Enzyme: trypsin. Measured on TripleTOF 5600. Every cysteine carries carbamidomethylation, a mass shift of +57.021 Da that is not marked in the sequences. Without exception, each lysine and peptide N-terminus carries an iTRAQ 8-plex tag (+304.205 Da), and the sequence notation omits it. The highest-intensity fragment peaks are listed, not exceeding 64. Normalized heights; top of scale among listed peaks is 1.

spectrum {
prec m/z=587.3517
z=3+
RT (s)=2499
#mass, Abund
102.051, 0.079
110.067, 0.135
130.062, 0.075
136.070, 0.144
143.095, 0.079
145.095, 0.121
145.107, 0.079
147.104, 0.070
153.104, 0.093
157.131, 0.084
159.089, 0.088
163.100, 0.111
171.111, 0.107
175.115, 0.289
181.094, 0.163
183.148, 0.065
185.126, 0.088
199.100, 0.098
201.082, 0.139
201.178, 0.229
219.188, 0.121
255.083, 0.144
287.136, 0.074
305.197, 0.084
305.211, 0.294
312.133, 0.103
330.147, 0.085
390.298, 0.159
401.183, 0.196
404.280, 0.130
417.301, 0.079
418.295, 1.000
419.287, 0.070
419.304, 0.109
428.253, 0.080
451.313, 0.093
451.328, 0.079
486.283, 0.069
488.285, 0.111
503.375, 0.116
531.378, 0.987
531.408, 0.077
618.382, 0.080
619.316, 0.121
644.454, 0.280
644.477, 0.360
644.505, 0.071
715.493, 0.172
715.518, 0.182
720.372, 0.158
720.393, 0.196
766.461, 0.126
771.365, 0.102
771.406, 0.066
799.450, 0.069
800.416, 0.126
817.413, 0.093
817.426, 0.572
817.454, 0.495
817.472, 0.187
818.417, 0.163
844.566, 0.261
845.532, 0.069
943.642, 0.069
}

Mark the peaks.
- y4, 488.285
- y5, 619.316
- y6, 720.372
- y7, 817.426
- b1, 418.295
- b2, 531.378
- b3, 644.454
- b4, 715.493
- y2-NH3, 287.136
- a1, 390.298
- int(PTM), 330.147
- int(PTMA), 401.183
- tag ion, 305.211

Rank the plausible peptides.
ILIAEVPTMAIER (prob. 99%)

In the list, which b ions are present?
b1, b2, b3 and b4.